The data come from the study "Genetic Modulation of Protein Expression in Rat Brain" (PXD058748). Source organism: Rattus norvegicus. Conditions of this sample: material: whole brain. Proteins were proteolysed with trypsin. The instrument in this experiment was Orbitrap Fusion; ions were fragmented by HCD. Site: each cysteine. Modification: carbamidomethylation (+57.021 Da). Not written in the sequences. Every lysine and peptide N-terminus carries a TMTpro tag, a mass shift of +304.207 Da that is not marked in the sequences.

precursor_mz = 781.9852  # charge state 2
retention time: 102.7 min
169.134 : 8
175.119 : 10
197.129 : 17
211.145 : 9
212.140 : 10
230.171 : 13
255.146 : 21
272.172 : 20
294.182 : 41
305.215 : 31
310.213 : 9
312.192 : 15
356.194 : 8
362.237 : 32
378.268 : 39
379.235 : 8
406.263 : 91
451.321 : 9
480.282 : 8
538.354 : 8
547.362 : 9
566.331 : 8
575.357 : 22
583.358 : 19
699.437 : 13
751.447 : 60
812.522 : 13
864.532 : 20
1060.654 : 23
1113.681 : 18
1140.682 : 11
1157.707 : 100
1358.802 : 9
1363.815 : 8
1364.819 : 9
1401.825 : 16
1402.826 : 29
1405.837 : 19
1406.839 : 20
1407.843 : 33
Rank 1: TPPVLPAPLTPR
ID confidence: 0.99
Runners-up: none close
Precursor mass error: +2.7 ppm
Explained intensity: 72%
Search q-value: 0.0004
Source protein: Centrosomal protein 170B (Cep170b, D4A1G8)
Species: Rattus norvegicus
Observed mass: 1561.956 Da
Order taken from the database: P3-V4, P6-A7, P8-T10
Identified fragments:
1157.707: y11
406.263: b1
751.447: y7
294.182: int. PPV
378.268: a1
305.215: intact tag
1060.654: y10
575.357: int. PPVLPA
255.146: y2-17
272.172: y2
864.532: y8
583.358: y5
197.129: int. PV
312.192: int. PLT
812.522: b5
699.437: b4
1140.682: y11-17
175.119: y1
310.213: int. PVL
211.145: int. LP
480.282: int. PAPLT
566.331: y5-17
356.194: y3-17
169.134: int. PV-28
379.235: int. LPAP